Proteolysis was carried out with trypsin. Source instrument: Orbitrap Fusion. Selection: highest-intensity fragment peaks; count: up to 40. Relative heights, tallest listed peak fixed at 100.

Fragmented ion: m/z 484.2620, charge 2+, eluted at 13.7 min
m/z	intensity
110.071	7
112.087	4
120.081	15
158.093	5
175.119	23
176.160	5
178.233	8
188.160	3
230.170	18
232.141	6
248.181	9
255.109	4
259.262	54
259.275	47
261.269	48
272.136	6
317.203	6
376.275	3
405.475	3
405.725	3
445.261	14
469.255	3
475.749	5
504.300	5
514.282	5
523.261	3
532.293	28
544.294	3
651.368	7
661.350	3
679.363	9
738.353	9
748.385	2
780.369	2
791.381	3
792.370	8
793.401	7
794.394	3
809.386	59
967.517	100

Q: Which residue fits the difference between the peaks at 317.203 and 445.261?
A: Difference 128.058, in line with glutamine (Q) (residue mass 128.059).

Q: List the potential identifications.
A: [TMT6plex]-SQGFSGR, 0.90

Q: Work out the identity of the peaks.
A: {"175.119": "y1", "232.141": "y2", "523.261": "y5", "317.203": "b1", "445.261": "b2", "793.401": "b6", "158.093": "y1-NH3", "475.749": "precursor-NH3^2", "967.517": "precursor", "112.087": "imm(R-NH3)", "120.081": "imm(F)", "230.170": "tag ion"}